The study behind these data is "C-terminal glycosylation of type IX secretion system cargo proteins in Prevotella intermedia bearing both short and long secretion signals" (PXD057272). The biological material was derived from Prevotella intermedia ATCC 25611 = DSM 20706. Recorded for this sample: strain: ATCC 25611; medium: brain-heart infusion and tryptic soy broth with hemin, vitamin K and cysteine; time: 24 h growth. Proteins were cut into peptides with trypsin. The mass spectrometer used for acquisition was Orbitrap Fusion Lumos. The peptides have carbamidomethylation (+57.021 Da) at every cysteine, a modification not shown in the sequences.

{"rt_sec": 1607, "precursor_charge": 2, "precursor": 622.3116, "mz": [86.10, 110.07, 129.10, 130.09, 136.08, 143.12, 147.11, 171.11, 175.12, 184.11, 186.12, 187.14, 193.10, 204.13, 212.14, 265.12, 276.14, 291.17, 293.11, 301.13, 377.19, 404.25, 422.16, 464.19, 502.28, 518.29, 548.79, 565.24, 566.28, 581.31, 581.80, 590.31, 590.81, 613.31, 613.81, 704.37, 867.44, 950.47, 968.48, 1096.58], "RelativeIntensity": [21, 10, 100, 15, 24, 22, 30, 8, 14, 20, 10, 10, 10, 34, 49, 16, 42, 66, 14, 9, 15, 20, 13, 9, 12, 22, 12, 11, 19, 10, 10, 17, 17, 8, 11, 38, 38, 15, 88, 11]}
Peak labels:
147.11 y1 +K
204.13 y2 +G
291.17 y3 +S
404.25 y4 +I
518.29 y5 +N
704.37 y6 +W
867.44 y7 +Y
968.48 y8 +T
1096.58 y9 +K
548.79 y9++
276.14 b2 +M[Oxidation]K
377.19 b3 +T
129.10 y1-H2O
130.09 y1-NH3
186.12 y2-H2O
950.47 y8-H2O
212.14 b2-CH4SO
590.31 p-CH4SO++
613.31 p-H2O++
265.12 int TY
301.13 int WN
464.19 int YWN
565.24 int TYWN
86.10 imm(L/I)
136.08 imm(Y)
590.81 p-CH4SO++ isotope
613.81 p-H2O++ isotope
Best candidate: M[Oxidation]KTYWNISGK
How sure: 0.99
Modifications: oxidation on M1
Elemental formula: C56H86N14O16S
Error: +1.6 ppm
Matched intensity: 81%
Bond coverage: 9 of 9
Neutral mass: 1242.609 Da
Stretches of unproven order: none